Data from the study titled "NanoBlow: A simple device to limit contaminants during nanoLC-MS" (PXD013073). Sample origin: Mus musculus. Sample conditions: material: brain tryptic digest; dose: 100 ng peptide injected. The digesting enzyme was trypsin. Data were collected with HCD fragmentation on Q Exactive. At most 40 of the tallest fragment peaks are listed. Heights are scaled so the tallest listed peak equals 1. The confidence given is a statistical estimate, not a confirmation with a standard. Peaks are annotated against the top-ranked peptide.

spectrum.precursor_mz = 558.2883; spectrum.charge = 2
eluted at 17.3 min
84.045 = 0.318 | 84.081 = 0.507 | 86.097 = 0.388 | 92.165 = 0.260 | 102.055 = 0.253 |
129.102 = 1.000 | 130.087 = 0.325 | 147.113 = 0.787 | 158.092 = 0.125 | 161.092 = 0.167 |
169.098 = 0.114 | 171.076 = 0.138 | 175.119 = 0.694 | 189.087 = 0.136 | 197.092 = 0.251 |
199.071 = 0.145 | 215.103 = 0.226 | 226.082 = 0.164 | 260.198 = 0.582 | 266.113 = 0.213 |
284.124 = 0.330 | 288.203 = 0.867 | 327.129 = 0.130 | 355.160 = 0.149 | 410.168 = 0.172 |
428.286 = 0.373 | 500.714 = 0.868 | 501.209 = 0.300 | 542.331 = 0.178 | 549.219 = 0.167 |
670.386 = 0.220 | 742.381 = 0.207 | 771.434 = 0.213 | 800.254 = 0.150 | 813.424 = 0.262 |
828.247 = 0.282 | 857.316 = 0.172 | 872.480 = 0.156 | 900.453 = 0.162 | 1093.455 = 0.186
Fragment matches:
* 147.113 = y1
* 260.198 = y2
* 428.286 = y4
* 542.331 = y5
* 670.386 = y6
* 771.434 = y7
* 872.480 = y8
* 129.102 = y1-H2O
* 130.087 = y1-NH3
* 226.082 = b2-H2O
* 327.129 = b3-H2O
* 102.055 = a1
* 84.045 = imm. E-H2O
* 84.081 = imm. K-NH3
* 86.097 = imm. L/I
Hits:
#1 ENTTQNPALK (very high)
Mods: none | Chemical formula: C46H78N14O18 | Calculated mass: 1114.5619 Da | Mass error: +0.2 ppm | Explained intensity: 45% | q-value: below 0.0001 | Source protein: FAD synthase (Flad1, Q8R123) | Taxon: Mus musculus | Measured neutral mass: 1114.562 Da | Residues whose order the peaks leave open: E1-N2, P7-A8